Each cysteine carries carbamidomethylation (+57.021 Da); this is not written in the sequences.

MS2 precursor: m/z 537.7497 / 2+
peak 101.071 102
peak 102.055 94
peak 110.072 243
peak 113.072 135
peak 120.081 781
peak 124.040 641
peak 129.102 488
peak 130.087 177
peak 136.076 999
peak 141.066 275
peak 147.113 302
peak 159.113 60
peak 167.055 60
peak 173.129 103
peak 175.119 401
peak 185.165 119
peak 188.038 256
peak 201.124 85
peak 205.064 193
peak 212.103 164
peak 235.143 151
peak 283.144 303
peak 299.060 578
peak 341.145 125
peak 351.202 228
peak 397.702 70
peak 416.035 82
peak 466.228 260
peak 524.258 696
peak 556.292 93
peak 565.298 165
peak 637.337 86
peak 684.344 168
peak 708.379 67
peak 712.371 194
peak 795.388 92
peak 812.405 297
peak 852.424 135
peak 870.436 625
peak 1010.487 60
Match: GM[+15.9949]GTFVDGFK
Estimated confidence: 0.99
Competing matches: -
Mods: oxidation on M2 | Chemical formula: C48H71N11O15S | Explained intensity: 38% | Source protein: Succinate--CoA ligase [ADP-forming] subunit beta, mitochondrial (Tb10.6k15.3250, Q38AM2) | Organism: Trypanosoma brucei | Measured neutral mass: 1073.485 Da
Peaks accounted for: 147.11 (y1+ +K) | 351.20 (y3+ +GF) | 466.23 (y4+ +D) | 565.30 (y5+ +V) | 712.37 (y6+ +F) | 870.44 (y8+ +GT) | 205.06 (b2+ +GM[+15.9949]) | 129.10 (y1-H2O+) | 130.09 (y1-NH3+) | 852.42 (y8-H2O+) | 141.07 (b2-CH4SO+) | 120.08 (immonium F)

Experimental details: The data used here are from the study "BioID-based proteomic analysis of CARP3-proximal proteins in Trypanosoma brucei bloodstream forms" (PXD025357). This one is from Trypanosoma brucei. Protease for the digest: trypsin. Note that the instrument was Q Exactive. Multiply charged fragments may be listed at their singly charged m/z, since the data were charge-deconvoluted.